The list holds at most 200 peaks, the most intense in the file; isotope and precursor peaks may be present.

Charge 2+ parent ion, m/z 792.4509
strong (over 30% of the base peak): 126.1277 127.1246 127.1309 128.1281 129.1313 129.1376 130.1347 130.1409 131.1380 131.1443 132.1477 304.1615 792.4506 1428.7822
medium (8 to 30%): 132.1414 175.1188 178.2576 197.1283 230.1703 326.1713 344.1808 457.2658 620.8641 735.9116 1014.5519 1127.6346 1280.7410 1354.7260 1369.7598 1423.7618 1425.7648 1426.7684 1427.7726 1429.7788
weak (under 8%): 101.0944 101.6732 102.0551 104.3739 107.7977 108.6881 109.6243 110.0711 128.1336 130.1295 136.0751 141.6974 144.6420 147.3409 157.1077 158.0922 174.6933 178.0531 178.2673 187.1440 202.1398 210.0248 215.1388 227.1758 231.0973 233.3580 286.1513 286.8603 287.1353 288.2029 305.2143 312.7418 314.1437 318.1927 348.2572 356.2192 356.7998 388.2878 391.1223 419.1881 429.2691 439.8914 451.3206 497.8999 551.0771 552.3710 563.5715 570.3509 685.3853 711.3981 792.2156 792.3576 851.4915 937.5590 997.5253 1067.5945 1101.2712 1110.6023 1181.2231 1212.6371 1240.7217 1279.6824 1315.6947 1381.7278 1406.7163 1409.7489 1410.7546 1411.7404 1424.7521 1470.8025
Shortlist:
- ITELLYK[TMTpro]DER, 99%
Modifications: a TMTpro tag on K7; Formula: C65[13C]7H119N15[15N]2O22; Monoisotopic mass: 1582.8891 Da; Error: -1.2 ppm; Protein match: Leucine-rich PPR motif-containing protein, mitochondrial (Lrpprc, Q6PB66); Protein positions: 559-568; Organism: Mus musculus; Measured neutral mass: 1582.887 Da; Order not shown by the fragments: none
Marked peaks:
- precursor++, 792.4506
- y2+, 304.1615
- tag reporter, 128.1281
- tag reporter, 129.1376
- tag reporter, 127.1246
- tag reporter, 130.1409
- tag reporter, 132.1477
- tag reporter, 131.1380
- tag reporter, 126.1277
- tag reporter, 130.1347
- tag reporter, 129.1313
- tag reporter, 131.1443
- tag reporter, 127.1309
- y1+, 175.1188
- tag reporter, 132.1414
- b3-H2O+, 326.1713
- b3+, 344.1808
- b8+, 1280.7410
- y5+, 1014.5519
- y9++, 735.9116
- y6+, 1127.6346
- b4+, 457.2658
- b2-H2O+, 197.1283
- y7++, 620.8641
- y8+, 1369.7598
- b2+, 215.1388
- y7+, 1240.7217
- cleaved tag, 305.2143
- y9+, 1470.8025
- internal TE, 231.0973
- y8++, 685.3853
- y3+, 419.1881
- a2+, 187.1440
- y6-NH3+, 1110.6023
- y2-H2O+, 286.1513
- y4+, 851.4915
- internal YK[TMTpro]D, 711.3981
- y5-NH3+, 997.5253
- b5+, 570.3509
- tag reporter, 128.1336
- imm(Y), 136.0751
- tag reporter, 130.1295
- internal ELL, 356.2192
- internal LL, 227.1758
- y2-NH3+, 287.1353
- a4+, 429.2691
- y1-NH3+, 158.0922
- y1-H2O+, 157.1077
- imm(E), 102.0551

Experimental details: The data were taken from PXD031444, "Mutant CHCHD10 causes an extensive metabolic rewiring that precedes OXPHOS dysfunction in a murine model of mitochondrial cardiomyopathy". Sample species: Mus musculus. Sample conditions: material: heart. The proteins had been digested by trypsin. Spectra were recorded on Orbitrap Fusion Lumos using HCD fragmentation.